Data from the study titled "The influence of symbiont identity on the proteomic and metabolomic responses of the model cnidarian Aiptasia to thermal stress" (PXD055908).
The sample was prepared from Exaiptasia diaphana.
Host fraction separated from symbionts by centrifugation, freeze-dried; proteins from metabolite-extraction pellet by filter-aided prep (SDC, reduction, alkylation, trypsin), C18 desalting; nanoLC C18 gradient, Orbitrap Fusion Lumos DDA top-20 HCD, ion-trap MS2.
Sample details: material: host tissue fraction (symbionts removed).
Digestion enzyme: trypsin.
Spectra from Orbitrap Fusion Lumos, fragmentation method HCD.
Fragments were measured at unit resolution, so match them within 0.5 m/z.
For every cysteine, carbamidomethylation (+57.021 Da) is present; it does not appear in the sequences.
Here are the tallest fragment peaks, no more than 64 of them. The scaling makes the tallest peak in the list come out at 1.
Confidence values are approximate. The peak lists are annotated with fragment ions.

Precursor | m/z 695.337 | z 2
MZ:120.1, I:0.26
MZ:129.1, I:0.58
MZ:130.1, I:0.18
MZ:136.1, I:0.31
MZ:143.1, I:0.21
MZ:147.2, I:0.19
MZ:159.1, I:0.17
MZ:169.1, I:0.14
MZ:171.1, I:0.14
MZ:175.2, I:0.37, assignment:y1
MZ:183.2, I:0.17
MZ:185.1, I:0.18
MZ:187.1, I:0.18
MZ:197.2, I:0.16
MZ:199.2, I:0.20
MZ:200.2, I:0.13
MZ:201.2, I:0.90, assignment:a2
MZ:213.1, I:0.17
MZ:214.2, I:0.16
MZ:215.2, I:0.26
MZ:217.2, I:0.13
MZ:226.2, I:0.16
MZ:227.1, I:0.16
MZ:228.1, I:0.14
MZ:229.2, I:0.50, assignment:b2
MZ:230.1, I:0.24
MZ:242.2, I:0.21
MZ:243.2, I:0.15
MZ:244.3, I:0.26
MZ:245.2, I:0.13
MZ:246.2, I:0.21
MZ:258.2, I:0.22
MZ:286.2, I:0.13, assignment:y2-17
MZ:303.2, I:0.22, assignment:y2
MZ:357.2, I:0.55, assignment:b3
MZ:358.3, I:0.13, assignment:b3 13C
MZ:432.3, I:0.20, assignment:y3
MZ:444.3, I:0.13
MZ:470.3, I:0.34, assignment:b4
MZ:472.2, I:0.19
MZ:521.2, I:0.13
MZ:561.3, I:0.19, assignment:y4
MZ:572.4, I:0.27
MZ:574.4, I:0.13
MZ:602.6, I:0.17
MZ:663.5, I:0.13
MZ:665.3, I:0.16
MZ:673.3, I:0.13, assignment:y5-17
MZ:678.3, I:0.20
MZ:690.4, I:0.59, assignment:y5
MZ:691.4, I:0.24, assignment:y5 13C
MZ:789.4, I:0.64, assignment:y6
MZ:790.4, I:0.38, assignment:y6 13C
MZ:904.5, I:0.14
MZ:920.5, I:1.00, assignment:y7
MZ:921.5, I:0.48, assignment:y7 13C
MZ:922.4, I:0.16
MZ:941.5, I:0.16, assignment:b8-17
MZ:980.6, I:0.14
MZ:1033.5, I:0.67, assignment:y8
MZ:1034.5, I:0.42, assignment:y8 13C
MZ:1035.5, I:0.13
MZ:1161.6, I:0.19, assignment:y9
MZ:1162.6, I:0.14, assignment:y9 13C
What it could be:
#1 DLQLMVEEEQR - 0.99
Mods: none | Chemical formula: C57H96N16O22S | Calculated monoisotopic mass: 1388.6606 Da | Bonds covered: 9 of 10